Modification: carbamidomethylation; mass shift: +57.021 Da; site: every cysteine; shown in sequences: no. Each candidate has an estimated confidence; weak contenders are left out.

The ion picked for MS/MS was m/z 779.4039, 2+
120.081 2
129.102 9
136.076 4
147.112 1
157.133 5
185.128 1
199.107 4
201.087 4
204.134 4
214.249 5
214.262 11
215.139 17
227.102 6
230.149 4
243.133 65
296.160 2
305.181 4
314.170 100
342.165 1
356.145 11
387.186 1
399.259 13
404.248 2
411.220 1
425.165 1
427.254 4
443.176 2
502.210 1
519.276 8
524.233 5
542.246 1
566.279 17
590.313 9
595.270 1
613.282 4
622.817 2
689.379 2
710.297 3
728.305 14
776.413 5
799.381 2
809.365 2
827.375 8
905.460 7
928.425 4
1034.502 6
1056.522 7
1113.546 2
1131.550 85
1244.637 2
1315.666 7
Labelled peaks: {"204.134": "y2", "305.181": "y3", "404.248": "y4", "519.276": "y5", "590.313": "y6", "689.379": "y7", "776.413": "y8", "905.460": "y9", "1034.502": "y10", "1131.550": "y11", "566.279": "y11 2+", "1244.637": "y12", "622.817": "y12 2+", "1315.666": "y13", "243.133": "b2", "314.170": "b3", "427.254": "b4", "1113.546": "y11-H2O", "296.160": "b3-H2O", "215.139": "a2", "399.259": "a4", "157.133": "AL-CO internal", "185.128": "AL internal", "199.107": "PE-CO internal", "201.087": "EA internal", "227.102": "PE internal", "230.149": "TK internal", "356.145": "PEE internal", "387.186": "ESVA internal", "411.220": "EALP internal", "443.176": "PEES internal", "542.246": "PEESV internal", "613.282": "PEESVA internal"}
Top candidate: LEALPEESVADVTKG
Estimated confidence: 99%
Not ruled out: none
Modified residues: none | Chemical formula: C67H112N16O26 | Calculated monoisotopic mass: 1556.7934 Da | Explained intensity: 83% | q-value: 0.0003 | Measured neutral mass: 1556.793 Da

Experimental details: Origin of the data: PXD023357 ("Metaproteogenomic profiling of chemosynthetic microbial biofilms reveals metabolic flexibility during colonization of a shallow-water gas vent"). Recorded for this sample: organism: microbial mat metagenome (Epsilon- and Gammaproteobacteria); material: filamentous microbial biofilm; setting: shallow-water marine gas vent, about 3 m depth; extract: total protein, Laemmli buffer and urea, in-gel trypsin digest; method: label-free nanoLC-MS/MS, C18, Q Exactive HF, data-dependent acquisition. For digestion, trypsin was used.